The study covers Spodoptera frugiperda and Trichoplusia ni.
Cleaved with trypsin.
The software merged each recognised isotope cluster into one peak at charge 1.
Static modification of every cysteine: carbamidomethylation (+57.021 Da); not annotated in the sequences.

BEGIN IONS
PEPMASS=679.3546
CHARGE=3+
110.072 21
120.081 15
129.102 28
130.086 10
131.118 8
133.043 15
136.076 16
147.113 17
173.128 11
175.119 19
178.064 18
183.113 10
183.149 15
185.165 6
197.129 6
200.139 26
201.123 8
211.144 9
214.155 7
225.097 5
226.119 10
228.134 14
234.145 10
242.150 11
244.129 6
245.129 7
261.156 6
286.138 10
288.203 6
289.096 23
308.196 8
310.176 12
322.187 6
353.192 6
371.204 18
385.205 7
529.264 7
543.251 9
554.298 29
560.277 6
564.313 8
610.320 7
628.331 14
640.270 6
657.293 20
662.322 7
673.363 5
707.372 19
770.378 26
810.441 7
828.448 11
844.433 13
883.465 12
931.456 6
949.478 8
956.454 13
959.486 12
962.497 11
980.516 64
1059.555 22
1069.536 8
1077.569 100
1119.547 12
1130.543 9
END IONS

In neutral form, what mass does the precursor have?
2035.042 Da, i.e. (m/z − 1.00728) × 3.

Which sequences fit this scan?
{"DKN[Deamidated]GIVLSMPPIINGDHSK": 0.95}

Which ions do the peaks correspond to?
1077.57 [y10]; 980.52 [y9]; 129.10 [y1-H2O]; 770.38 [y7]; 200.14 [internal IN-CO]; 1059.56 [y10-H2O]; 110.07 [imm(H)]; 657.29 [y6]; 371.20 [y3]; 147.11 [y1]; 183.15 [internal PI-CO]; 228.13 [internal IN]; 628.33 [b6]; 883.47 [y8]; 959.49 [b9]; 828.45 [b8]; 173.13 [internal LS-CO]; 962.50 [y9-H2O]; 183.11 [internal LS-H2O]; 130.09 [y1-NH3]; 226.12 [b2-H2O]; 234.15 [y2]; 286.14 [internal N[Deamidated]GI]; 211.14 [internal PI]; 543.25 [y5]; 201.12 [internal LS]; 308.20 [internal PPI]; 529.26 [b5]; 610.32 [b6-H2O]; 810.44 [b8-H2O]; 640.27 [y6-NH3]; 353.19 [y3-H2O]; 244.13 [b2]; 225.10 [internal HS]